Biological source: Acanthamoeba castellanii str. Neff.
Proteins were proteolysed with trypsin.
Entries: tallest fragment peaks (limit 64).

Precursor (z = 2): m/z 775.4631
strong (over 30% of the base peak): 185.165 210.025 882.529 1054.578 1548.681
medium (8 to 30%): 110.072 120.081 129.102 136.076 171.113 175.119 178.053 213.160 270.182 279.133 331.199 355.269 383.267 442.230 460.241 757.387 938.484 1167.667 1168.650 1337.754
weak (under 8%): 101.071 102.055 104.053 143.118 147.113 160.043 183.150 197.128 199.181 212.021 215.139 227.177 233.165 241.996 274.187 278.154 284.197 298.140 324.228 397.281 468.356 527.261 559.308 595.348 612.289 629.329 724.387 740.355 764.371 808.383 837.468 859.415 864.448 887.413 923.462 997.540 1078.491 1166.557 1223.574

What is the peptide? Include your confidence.
1) LVGLLGDPLLVEPSK [99%]

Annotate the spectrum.
E immonium	102.06
y(1)-18	129.10
y(1)	147.11
a(2)	185.17
b(2)	213.16
b(3)	270.18
int GLL	284.20
int PLL	324.23
y(3)	331.20
a(4)	355.27
b(4)	383.27
y(4)-18	442.23
y(4)	460.24
y(5)	559.31
y(8)	882.53
y(10)	1054.58
y(11)	1167.67
y(13)	1337.75

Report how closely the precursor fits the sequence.
The expected m/z is 775.4636, making the error -0.7 ppm.

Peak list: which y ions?
y1, y3, y4, y5, y8, y10, y11 and y13.